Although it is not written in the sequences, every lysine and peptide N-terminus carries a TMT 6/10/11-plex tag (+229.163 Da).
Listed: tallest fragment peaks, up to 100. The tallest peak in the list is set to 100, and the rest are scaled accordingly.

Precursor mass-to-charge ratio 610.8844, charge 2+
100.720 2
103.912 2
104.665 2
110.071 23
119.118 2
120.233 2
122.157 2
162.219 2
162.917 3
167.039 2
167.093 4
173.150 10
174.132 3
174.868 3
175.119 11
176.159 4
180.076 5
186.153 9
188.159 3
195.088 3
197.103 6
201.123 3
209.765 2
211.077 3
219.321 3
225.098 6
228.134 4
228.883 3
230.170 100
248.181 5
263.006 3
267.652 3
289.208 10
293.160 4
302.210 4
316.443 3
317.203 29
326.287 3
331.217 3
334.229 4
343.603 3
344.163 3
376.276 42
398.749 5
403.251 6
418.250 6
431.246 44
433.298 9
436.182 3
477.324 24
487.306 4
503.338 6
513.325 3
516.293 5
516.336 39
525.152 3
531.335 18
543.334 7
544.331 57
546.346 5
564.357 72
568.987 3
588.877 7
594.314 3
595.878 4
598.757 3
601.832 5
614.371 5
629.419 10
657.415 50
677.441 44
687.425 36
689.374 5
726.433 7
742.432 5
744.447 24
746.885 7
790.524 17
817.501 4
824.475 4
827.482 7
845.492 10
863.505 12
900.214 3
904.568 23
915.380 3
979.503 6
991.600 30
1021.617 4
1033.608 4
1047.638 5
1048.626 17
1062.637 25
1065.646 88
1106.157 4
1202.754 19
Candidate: SNLLSTK - 99%
Modified residues: only the fixed ones | Molecular formula: C48[13C]8H99N11[15N]2O16 | Theoretical neutral mass: 1219.7542 Da | Share of listed intensity explained: 54% | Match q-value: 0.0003 | Residues whose order the peaks leave open: none
Fragment matches: internal LS (201.12); internal NL (228.13); whole tag (230.17); a1 (289.21); b1 (317.20); y1 (376.28); a2 (403.25); b2 (431.25); y2 (477.32); a3 (516.34); b3 (544.33); y3-H2O (546.35); y3 (564.36); a4 (629.42); b4 (657.42); y4 (677.44); b5-H2O (726.43); b5 (744.45); y5 (790.52); a6 (817.50); b6-H2O (827.48); b6 (845.49); y6 (904.57)

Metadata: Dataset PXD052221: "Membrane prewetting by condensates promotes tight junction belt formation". This sample is of Canis lupus familiaris origin. Experimental condition: strain: MDCK-II. The proteins had been digested by trypsin. Mass spectrometer: Orbitrap Fusion Lumos.